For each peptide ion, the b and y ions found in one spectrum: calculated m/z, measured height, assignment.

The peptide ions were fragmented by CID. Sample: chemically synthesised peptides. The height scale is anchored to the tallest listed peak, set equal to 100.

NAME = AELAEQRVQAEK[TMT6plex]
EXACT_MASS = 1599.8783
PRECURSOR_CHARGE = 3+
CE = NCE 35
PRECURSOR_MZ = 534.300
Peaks
	[201.087] 16 [b2]
	[253.163] 1 [y2++]
	[288.681] 9 [y3++]
	[314.171] 14 [b3]
	[352.711] 5 [y4++]
	[376.276] 20 [y1]
	[385.208] 11 [b4]
	[399.709] 7 [b7++]
	[402.245] 10 [y5++]
	[449.243] 17 [b8++]
	[480.295] 23 [y6++]
	[505.318] 43 [y2]
	[513.272] 81 [b9++]
	[514.251] 79 [b5]
	[544.325] 38 [y7++]
	[548.791] 6 [b10++]
	[576.355] 24 [y3]
	[608.846] 73 [y8++]
	[613.312] 12 [b11++]
	[642.309] 9 [b6]
	[644.365] 100 [y9++]
	[700.907] 83 [y10++]
	[704.414] 15 [y4]
	[765.428] 1 [y11++]
	[798.410] 5 [b7]
	[803.482] 2 [y5]
	[897.479] 6 [b8]
END

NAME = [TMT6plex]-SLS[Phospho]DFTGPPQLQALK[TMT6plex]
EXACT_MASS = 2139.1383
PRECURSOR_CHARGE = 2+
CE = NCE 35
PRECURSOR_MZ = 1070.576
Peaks
	[317.202] 4 [b1]
	[376.276] 68 [y1]
	[430.286] 11 [b2]
	[489.360] 31 [y2]
	[560.397] 25 [y3]
	[562.355] 5 [y8++]
	[590.866] 5 [y9++]
	[597.285] 4 [b3]
	[641.390] 11 [y10++]
	[688.456] 22 [y4]
	[712.312] 27 [b4]
	[714.924] 61 [y11++]
	[772.438] 7 [y12++]
	[801.540] 24 [y5]
	[855.937] 19 [y13++]
	[859.380] 14 [b5]
	[912.479] 21 [y14++]
	[929.598] 21 [y6]
	[960.428] 25 [b6]
	[1017.449] 100 [b7]
	[1026.651] 78 [y7]
	[1114.502] 9 [b8]
	[1123.704] 70 [y8]
	[1180.725] 81 [y9]
	[1211.555] 4 [b9]
	[1281.773] 32 [y10]
	[1339.613] 9 [b10]
	[1428.841] 69 [y11]
	[1452.697] 7 [b11]
	[1543.868] 17 [y12]
	[1580.756] 8 [b12]
	[1651.793] 5 [b13]
	[1710.867] 3 [y13]
	[1764.877] 18 [b14]
	[1823.951] 2 [y14]
END

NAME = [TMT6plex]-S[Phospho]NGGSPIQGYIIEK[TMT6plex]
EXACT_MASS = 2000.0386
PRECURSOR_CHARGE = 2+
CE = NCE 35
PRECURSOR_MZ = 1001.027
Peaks
	[376.276] 100 [y1]
	[397.169] 7 [b1]
	[505.318] 30 [y2]
	[511.211] 7 [b2]
	[540.319] 4 [y7++]
	[568.233] 7 [b3]
	[596.861] 16 [y8++]
	[618.402] 29 [y3]
	[625.254] 11 [b4]
	[645.387] 12 [y9++]
	[688.903] 7 [y10++]
	[712.286] 11 [b5]
	[717.414] 14 [y11++]
	[731.486] 32 [y4]
	[745.924] 5 [y12++]
	[802.946] 9 [y13++]
	[809.339] 12 [b6]
	[894.550] 64 [y5]
	[922.423] 43 [b7]
	[1050.482] 23 [b8]
	[1079.630] 29 [y7]
	[1107.503] 9 [b9]
	[1192.714] 11 [y8]
	[1270.567] 12 [b10]
	[1289.767] 61 [y9]
	[1376.799] 11 [y10]
	[1383.651] 12 [b11]
	[1433.820] 9 [y11]
	[1490.842] 7 [y12]
	[1496.735] 11 [b12]
	[1604.885] 7 [y13]
	[1625.777] 12 [b13]
END

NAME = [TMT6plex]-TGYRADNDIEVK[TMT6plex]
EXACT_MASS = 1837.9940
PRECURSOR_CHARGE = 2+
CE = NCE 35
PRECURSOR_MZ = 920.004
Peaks
	[331.218] 2 [b1]
	[376.276] 33 [y1]
	[447.238] 2 [b6++]
	[473.774] 1 [y6++]
	[475.344] 30 [y2]
	[551.303] 3 [b3]
	[561.773] 6 [b8++]
	[604.387] 14 [y3]
	[618.315] 2 [b9++]
	[644.857] 1 [y9++]
	[682.836] 12 [b10++]
	[707.404] 7 [b4]
	[717.471] 96 [y4]
	[726.388] 2 [y10++]
	[732.370] 6 [b11++]
	[754.899] 2 [y11++]
	[778.441] 3 [b5]
	[832.498] 14 [y5]
	[893.468] 75 [b6]
	[946.541] 55 [y6]
	[1007.511] 7 [b7]
	[1061.568] 6 [y7]
	[1122.538] 100 [b8]
	[1132.605] 10 [y8]
	[1235.622] 6 [b9]
	[1364.664] 27 [b10]
	[1463.733] 14 [b11]
	[1508.791] 2 [y11]
END

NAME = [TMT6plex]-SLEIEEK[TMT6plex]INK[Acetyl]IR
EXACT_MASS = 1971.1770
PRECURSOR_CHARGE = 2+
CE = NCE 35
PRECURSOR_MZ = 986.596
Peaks
	[288.203] 3 [y2]
	[317.202] 14 [b1]
	[430.286] 29 [b2]
	[458.309] 11 [y3]
	[521.850] 24 [y6++]
	[559.329] 94 [b3]
	[572.352] 35 [y4]
	[586.372] 32 [y7++]
	[644.382] 11 [b7++]
	[650.893] 4 [y8++]
	[672.413] 34 [b4]
	[685.436] 22 [y5]
	[700.924] 11 [b8++]
	[707.435] 60 [y9++]
	[757.945] 26 [b9++]
	[771.956] 14 [y10++]
	[801.456] 69 [b5]
	[828.498] 31 [y11++]
	[842.998] 100 [b10++]
	[899.540] 90 [b11++]
	[930.498] 75 [b6]
	[1042.693] 70 [y6]
	[1171.736] 54 [y7]
	[1287.756] 17 [b7]
	[1300.779] 51 [y8]
	[1400.840] 23 [b8]
	[1413.863] 48 [y9]
	[1514.883] 17 [b9]
	[1542.905] 23 [y10]
	[1655.989] 14 [y11]
	[1684.989] 15 [b10]
	[1798.073] 39 [b11]
END

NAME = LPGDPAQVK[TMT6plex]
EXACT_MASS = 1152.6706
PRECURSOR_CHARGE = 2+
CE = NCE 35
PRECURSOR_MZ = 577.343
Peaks
	[211.144] 2 [b2]
	[268.166] 2 [b3]
	[376.276] 38 [y1]
	[383.193] 45 [b4]
	[386.250] 28 [y5++]
	[443.763] 3 [y6++]
	[472.274] 3 [y7++]
	[475.344] 29 [y2]
	[480.245] 2 [b5]
	[520.801] 92 [y8++]
	[551.282] 7 [b6]
	[603.403] 17 [y3]
	[674.440] 9 [y4]
	[679.341] 6 [b7]
	[771.493] 100 [y5]
	[778.409] 8 [b8]
	[886.520] 3 [y6]
	[943.541] 13 [y7]
END

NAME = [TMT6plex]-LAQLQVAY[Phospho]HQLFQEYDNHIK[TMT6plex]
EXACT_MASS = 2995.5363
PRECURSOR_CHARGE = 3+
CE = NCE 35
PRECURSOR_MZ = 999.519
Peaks
	[313.713] 1 [y3++]
	[343.254] 19 [b1]
	[370.734] 2 [y4++]
	[376.276] 55 [y1]
	[414.291] 12 [b2]
	[428.248] 2 [y5++]
	[489.360] 28 [y2]
	[509.780] 4 [y6++]
	[542.350] 23 [b3]
	[574.301] 4 [y7++]
	[626.419] 31 [y3]
	[638.330] 4 [y8++]
	[655.434] 17 [b4]
	[667.347] 15 [b9++]
	[711.864] 9 [y9++]
	[731.376] 100 [b10++]
	[740.462] 66 [y4]
	[768.406] 11 [y10++]
	[783.493] 45 [b5]
	[787.918] 84 [b11++]
	[832.436] 15 [y11++]
	[855.489] 30 [y5]
	[861.453] 46 [b12++]
	[882.561] 49 [b6]
	[900.965] 30 [y12++]
	[925.482] 50 [b13++]
	[953.598] 42 [b7]
	[990.003] 33 [b14++]
	[1018.552] 48 [y6]
	[1022.480] 11 [y13++]
	[1057.999] 25 [y14++]
	[1071.535] 12 [b15++]
	[1107.533] 8 [y15++]
	[1129.048] 91 [b16++]
	[1147.594] 36 [y7]
	[1171.562] 3 [y16++]
	[1186.070] 29 [b17++]
	[1196.628] 42 [b8]
	[1228.104] 12 [y17++]
	[1254.599] 41 [b18++]
	[1275.653] 29 [y8]
	[1292.133] 2 [y18++]
	[1311.141] 46 [b19++]
	[1327.652] 16 [y19++]
	[1333.687] 22 [b9]
	[1422.721] 42 [y9]
	[1461.745] 8 [b10]
	[1535.806] 15 [y10]
	[1574.829] 9 [b11]
	[1663.864] 3 [y11]
	[1721.898] 5 [b12]
	[1800.923] 2 [y12]
	[1849.956] 2 [b13]
	[1978.999] 1 [b14]
END

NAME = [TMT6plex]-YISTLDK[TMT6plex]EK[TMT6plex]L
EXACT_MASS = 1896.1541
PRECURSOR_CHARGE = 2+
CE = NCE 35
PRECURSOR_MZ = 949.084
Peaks
	[393.234] 20 [b1]
	[489.360] 20 [y2]
	[506.318] 16 [b2]
	[545.847] 2 [y5++]
	[593.350] 10 [b3]
	[602.389] 3 [y6++]
	[618.402] 7 [y3]
	[640.387] 5 [b7++]
	[652.913] 3 [y7++]
	[694.397] 8 [b4]
	[696.429] 10 [y8++]
	[704.908] 12 [b8++]
	[752.971] 17 [y9++]
	[807.481] 10 [b5]
	[883.537] 62 [b9++]
	[922.508] 94 [b6]
	[975.660] 100 [y4]
	[1090.687] 19 [y5]
	[1203.771] 10 [y6]
	[1279.766] 6 [b7]
	[1304.819] 10 [y7]
	[1391.851] 37 [y8]
	[1408.809] 16 [b8]
	[1504.935] 17 [y9]
END

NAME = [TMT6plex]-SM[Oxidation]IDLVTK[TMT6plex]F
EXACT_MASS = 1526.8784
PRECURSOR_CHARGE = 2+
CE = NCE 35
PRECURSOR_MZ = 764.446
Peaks
	[317.202] 9 [b1]
	[464.238] 8 [b2]
	[523.344] 16 [y2]
	[577.322] 5 [b3]
	[606.349] 2 [y8++]
	[624.392] 40 [y3]
	[681.907] 39 [b8++]
	[692.349] 50 [b4]
	[723.460] 67 [y4]
	[805.433] 13 [b5]
	[836.544] 100 [y5]
	[904.501] 21 [b6]
	[951.571] 26 [y6]
	[1005.549] 6 [b7]
	[1064.655] 12 [y7]
	[1211.691] 4 [y8]
END

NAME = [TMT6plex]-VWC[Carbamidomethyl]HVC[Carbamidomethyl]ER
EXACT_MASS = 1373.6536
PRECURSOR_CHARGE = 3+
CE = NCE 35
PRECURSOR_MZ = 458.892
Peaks
	[175.119] 27 [y1]
	[304.162] 3 [y2]
	[329.239] 5 [b1]
	[350.663] 15 [y5++]
	[406.707] 60 [b4++]
	[430.679] 3 [y6++]
	[464.192] 27 [y3]
	[515.318] 8 [b2]
	[523.718] 100 [y7++]
	[563.261] 60 [y4]
	[600.778] 25 [b7++]
	[675.349] 33 [b3]
	[700.320] 13 [y5]
	[812.407] 8 [b4]
END